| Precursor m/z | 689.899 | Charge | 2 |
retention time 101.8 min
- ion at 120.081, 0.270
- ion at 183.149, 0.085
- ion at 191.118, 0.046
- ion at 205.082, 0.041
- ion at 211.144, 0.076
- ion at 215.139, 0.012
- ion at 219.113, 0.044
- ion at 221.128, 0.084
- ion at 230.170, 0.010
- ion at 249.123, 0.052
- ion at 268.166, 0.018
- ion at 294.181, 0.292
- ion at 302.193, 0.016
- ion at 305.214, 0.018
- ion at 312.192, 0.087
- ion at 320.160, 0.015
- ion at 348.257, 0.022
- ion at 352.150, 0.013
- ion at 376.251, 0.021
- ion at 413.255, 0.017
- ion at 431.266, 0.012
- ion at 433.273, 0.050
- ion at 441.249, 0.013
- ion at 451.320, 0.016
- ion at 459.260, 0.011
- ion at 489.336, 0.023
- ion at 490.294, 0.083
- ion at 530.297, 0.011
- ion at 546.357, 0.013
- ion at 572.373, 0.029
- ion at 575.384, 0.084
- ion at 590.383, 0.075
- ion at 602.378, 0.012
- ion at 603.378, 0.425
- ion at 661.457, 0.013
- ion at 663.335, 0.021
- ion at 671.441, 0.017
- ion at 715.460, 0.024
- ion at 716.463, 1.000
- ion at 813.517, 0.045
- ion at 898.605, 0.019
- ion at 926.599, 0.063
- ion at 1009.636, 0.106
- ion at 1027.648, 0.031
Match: (+304.21)-QGLLPLTFAD - high, 99%
Mods: a TMTpro tag on the N-terminus
Elemental formula: C58[13C]7H104N12[15N]2O18
Calculated mass: 1377.7829 Da
Matched intensity: 90%
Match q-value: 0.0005
Source protein: Aconitate hydratase, mitochondrial (Aco2, Q9ER34)
Protein positions: 702-711
Species: Rattus norvegicus
Specificity: one end was not made by the enzyme
Order taken from the database: A9-D10
Labelled peaks:
- ion at 120.081, 0.270 "Imm-F"
- ion at 183.149, 0.085 "int LP-CO"
- ion at 191.118, 0.046 "int FA-CO"
- ion at 205.082, 0.041 "y2"
- ion at 211.144, 0.076 "int LP"
- ion at 215.139, 0.012 "int LT"
- ion at 219.113, 0.044 "int FA"
- ion at 221.128, 0.084 "int TF-CO"
- ion at 230.170, 0.010 "?"
- ion at 249.123, 0.052 "int TF"
- ion at 268.166, 0.018 "?"
- ion at 294.181, 0.292 "int PLT-H2O"
- ion at 302.193, 0.016 "?"
- ion at 305.214, 0.018 "tag ion"
- ion at 312.192, 0.087 "int PLT"
- ion at 320.160, 0.015 "int TFA"
- ion at 348.257, 0.022 "?"
- ion at 352.150, 0.013 "y3"
- ion at 376.251, 0.021 "?"
- ion at 413.255, 0.017 "?"
- ion at 431.266, 0.012 "?"
- ion at 433.273, 0.050 "b1"
- ion at 441.249, 0.013 "?"
- ion at 451.320, 0.016 "?"
- ion at 459.260, 0.011 "int PLTF"
- ion at 489.336, 0.023 "?"
- ion at 490.294, 0.083 "b2"
- ion at 530.297, 0.011 "int PLTFA"
- ion at 546.357, 0.013 "?"
- ion at 572.373, 0.029 "?"
- ion at 575.384, 0.084 "a3"
- ion at 590.383, 0.075 "?"
- ion at 602.378, 0.012 "?"
- ion at 603.378, 0.425 "b3"
- ion at 661.457, 0.013 "?"
- ion at 663.335, 0.021 "y6"
- ion at 671.441, 0.017 "?"
- ion at 715.460, 0.024 "?"
- ion at 716.463, 1.000 "b4"
- ion at 813.517, 0.045 "b5"
- ion at 898.605, 0.019 "a6"
- ion at 926.599, 0.063 "b6"
- ion at 1009.636, 0.106 "b7-H2O"
- ion at 1027.648, 0.031 "b7"

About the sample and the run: Sample from Rattus norvegicus. Recorded for this sample: material: hippocampus; time: aged (70 weeks old at start); tmt mix: ethanol gavage and water gavage rats; fraction: 10. Cleavage enzyme: trypsin. Source instrument: Q Exactive HF.